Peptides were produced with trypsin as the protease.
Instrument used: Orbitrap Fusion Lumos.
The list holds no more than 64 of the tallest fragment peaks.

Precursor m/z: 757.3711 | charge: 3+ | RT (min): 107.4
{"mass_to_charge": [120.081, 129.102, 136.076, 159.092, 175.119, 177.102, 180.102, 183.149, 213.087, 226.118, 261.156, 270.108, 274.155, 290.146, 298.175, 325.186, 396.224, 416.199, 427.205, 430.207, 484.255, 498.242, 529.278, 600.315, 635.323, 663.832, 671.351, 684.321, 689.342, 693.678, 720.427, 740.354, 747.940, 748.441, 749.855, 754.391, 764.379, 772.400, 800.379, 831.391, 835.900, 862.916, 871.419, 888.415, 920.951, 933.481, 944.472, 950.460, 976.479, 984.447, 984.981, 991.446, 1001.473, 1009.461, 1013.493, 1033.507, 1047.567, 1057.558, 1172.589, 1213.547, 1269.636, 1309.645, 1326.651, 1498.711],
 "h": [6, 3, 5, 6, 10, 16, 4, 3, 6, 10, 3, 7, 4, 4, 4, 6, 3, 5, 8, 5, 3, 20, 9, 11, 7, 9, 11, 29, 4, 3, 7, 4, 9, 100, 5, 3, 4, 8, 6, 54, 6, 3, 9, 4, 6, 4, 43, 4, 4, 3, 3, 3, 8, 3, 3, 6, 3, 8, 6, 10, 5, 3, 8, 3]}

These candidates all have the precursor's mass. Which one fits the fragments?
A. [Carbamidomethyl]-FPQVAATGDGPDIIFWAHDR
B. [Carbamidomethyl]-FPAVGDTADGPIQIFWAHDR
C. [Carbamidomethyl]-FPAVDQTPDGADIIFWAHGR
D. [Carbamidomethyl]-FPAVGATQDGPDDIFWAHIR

Answer A: [Carbamidomethyl]-FPQVAATGDGPDIIFWAHDR. Ion types: b and y; matched: 28 for A, 13 for B, 3 for C and 15 for D.

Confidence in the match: fairly high, 85%
Ions assigned: [(120.081, "F immonium"), (159.092, "W immonium"), (175.119, "y1"), (177.102, "a1"), (213.087, "PD internal"), (226.118, "PQ internal"), (270.108, "DGP internal"), (274.155, "a2"), (290.146, "y2"), (325.186, "PQV internal"), (396.224, "PQVA internal"), (416.199, "y6(2+)"), (427.205, "y3"), (430.207, "b3"), (498.242, "y4"), (529.278, "b4"), (600.315, "b5"), (635.323, "y10(2+)"), (663.832, "y11(2+)"), (671.351, "b6"), (684.321, "y5"), (689.342, "y19(3+)"), (749.855, "y13(2+)"), (754.391, "b7-H2O"), (772.400, "b7"), (800.379, "y14(2+)"), (831.391, "y6"), (835.900, "y15(2+)"), (871.419, "y16(2+)"), (920.951, "y17(2+)"), (944.472, "y7"), (976.479, "y18-NH3(2+)"), (984.447, "b10-NH3"), (984.981, "y18(2+)"), (1001.473, "b10"), (1033.507, "y19(2+)"), (1057.558, "y8"), (1172.589, "y9"), (1213.547, "b12"), (1269.636, "y10"), (1309.645, "y11-NH3"), (1498.711, "y13")]